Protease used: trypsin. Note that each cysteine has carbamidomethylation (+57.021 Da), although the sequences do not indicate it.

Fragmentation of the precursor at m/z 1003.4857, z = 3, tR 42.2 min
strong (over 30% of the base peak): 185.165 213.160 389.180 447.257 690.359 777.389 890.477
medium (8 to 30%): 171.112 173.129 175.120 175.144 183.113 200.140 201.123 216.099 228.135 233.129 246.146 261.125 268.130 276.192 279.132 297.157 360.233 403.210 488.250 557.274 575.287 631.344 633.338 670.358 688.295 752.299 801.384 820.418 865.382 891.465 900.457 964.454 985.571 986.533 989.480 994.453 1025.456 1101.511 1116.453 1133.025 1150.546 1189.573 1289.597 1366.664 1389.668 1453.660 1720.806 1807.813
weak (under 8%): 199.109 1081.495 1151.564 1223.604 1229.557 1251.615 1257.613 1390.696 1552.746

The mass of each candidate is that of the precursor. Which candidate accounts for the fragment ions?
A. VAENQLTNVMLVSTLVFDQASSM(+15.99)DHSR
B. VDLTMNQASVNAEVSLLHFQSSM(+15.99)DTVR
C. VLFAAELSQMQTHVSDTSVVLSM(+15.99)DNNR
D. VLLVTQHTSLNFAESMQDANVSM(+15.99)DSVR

C, that is, VLFAAELSQMQTHVSDTSVVLSM(+15.99)DNNR.

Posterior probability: 0.99
Annotation:
| m/z | ion |
|---|---|
| 175.120 | y1 |
| 185.165 | a2 |
| 213.160 | b2 |
| 360.233 | b3 |
| 403.210 | y3 |
| 631.344 | b6 |
| 752.299 | y6 |
| 801.384 | y7-CH4SO |
| 865.382 | y7 |
| 900.457 | y8-CH4SO |
| 964.454 | y8 |
| 1025.456 | y18²⁺ |
| 1133.025 | y20²⁺ |
| 1150.546 | y10 |
| 1189.573 | y21²⁺ |
| 1251.615 | y11 |
| 1289.597 | y23²⁺ |
| 1389.668 | y25-H2O²⁺ |
| 1453.660 | y13 |
| 1552.746 | y14 |